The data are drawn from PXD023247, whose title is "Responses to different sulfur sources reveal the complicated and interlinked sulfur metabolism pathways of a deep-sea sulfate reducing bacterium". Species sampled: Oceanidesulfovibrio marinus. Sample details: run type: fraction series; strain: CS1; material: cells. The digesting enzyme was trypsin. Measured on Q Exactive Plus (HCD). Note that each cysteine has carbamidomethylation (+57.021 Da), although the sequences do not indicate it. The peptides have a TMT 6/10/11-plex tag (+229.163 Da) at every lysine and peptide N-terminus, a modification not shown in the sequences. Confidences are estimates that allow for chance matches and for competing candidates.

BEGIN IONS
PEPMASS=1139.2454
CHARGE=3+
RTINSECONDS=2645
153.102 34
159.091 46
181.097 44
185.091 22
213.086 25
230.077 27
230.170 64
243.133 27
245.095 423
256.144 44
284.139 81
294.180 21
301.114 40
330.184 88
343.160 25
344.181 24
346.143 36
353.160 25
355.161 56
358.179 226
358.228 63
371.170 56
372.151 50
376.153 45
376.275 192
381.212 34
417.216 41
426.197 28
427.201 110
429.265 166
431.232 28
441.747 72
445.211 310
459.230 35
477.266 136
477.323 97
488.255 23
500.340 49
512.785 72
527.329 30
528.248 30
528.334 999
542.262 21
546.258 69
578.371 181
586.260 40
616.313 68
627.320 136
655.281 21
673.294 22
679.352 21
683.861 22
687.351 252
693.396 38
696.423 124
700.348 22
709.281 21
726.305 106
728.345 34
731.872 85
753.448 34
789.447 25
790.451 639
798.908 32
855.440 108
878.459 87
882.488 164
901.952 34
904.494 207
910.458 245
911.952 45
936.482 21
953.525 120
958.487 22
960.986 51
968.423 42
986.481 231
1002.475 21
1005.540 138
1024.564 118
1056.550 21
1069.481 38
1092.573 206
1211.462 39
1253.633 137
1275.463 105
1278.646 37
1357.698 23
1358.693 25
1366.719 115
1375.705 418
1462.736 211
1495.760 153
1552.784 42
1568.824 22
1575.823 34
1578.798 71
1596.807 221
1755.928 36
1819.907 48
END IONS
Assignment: QAVPAGEAANDLETPM[+15.9949]ISPWSTNPDTTK - 99%
Mods: oxidation on M16 | Theoretical neutral mass: 3414.7019 Da | Backbone bonds with an ion: 24 of 27 | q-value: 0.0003 | From protein: ABC transporter substrate-binding protein (DQK91_13695, A0A6P1ZF97) | Observed mass: 3414.714 Da
Peak assignments:
imm W: 159.091
internal SP: 185.091
internal PD: 213.086
internal ND: 230.077
tag ion: 230.170
internal LE: 243.133
internal PM[+15.9949]: 245.095
internal PW-CO: 256.144
internal PW: 284.139
internal AND: 301.114
internal NDL: 343.160
internal LET: 344.181
internal TPM[+15.9949]: 346.143
internal SPW-H2O: 353.160
internal PAGE: 355.161
internal PM[+15.9949]I: 358.179
b1: 358.228
internal SPW: 371.170
internal AAND: 372.151
y1: 376.275
internal PAGEA: 426.197
b2: 429.265
internal PM[+15.9949]IS: 445.211
internal TPM[+15.9949]I: 459.230
y2: 477.323
a3: 500.340
b3: 528.334
internal PM[+15.9949]ISP: 542.262
y3: 578.371
internal PWSTN: 586.260
y10-H2O²⁺: 679.352
y4: 693.396
b5: 696.423
internal PM[+15.9949]ISPW: 728.345
y11²⁺: 731.872
b6: 753.448
y5: 790.451
y14-CH4SO²⁺: 878.459
b7: 882.488
y14-NH3²⁺: 901.952
y6: 904.494
y14²⁺: 910.458
b8: 953.525
y15²⁺: 960.986
y7: 1005.540
b9: 1024.564
y8: 1092.573
b11: 1253.633
y9: 1278.646
y10-H2O: 1357.698
y10-H2O M+1: 1358.693
b12: 1366.719
y10: 1375.705
y11: 1462.736
b13: 1495.760
y12: 1575.823
b14-H2O: 1578.798
b14: 1596.807
y14: 1819.907